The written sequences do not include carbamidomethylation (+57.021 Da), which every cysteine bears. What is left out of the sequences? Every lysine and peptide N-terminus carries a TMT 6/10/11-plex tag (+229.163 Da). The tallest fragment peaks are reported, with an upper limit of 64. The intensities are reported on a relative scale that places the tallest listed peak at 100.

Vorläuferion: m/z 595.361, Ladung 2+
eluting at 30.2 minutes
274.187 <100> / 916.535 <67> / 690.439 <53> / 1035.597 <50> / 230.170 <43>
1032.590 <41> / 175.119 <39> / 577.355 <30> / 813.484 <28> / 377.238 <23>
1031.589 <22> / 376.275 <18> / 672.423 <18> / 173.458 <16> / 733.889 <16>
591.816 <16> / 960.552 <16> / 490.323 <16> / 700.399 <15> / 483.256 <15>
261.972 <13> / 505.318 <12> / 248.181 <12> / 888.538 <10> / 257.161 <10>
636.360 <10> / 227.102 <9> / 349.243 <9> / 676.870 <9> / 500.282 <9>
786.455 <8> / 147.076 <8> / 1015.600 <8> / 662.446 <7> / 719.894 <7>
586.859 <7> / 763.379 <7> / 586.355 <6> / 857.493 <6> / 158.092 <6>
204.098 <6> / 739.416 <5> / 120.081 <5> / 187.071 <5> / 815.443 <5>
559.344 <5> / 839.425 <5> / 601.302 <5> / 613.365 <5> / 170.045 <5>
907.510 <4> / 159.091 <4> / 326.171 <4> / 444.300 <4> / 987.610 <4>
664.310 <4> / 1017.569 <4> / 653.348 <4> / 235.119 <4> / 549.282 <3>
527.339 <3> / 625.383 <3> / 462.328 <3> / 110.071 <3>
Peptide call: FLSLPEVR
Match probability: 0.99
PTMs: only the fixed ones
Molecular formula: C53[13C]4H93N12[15N]O14
Theoretical neutral mass: 1188.7069 Da
Protein: Probable serine carboxypeptidase CPVL (CPVL, Q9H3G5)
Residues: 332-339
Ion assignments: 120.081 -> Imm-F, 158.092 -> y1-NH3, 175.119 -> y1, 227.102 -> int(PE), 230.170 -> intact tag, 257.161 -> y2-NH3, 274.187 -> y2, 326.171 -> int(PEV), 349.243 -> a1, 377.238 -> b1, 462.328 -> a2, 483.256 -> y4-NH3, 490.323 -> b2, 500.282 -> y4, 559.344 -> b3-H2O, 577.355 -> b3, 586.355 -> p-H2O++, 586.859 -> p-H2O++ iso1, 613.365 -> y5, 662.446 -> a4, 672.423 -> b4-H2O, 690.439 -> b4, 700.399 -> y6, 813.484 -> y7, 888.538 -> a6, 916.535 -> b6, 987.610 -> a7, 1015.600 -> b7
Likely co-fragmented peptide: VPTPDVSVVDLTCR (3+, m/z 596.32): 527.339 -> b3, 549.282 -> y4, 664.310 -> y5, 739.416 -> b5, 763.379 -> y6

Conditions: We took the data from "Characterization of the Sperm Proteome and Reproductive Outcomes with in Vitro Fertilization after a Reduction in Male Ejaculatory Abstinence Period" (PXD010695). Sample species: Homo sapiens. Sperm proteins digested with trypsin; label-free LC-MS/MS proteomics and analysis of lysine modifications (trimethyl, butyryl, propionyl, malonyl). Sample conditions: material: sperm from semen; clinical group: normal. enzyme=trypsin. Precursors were fragmented using HCD; instrument: Orbitrap Fusion.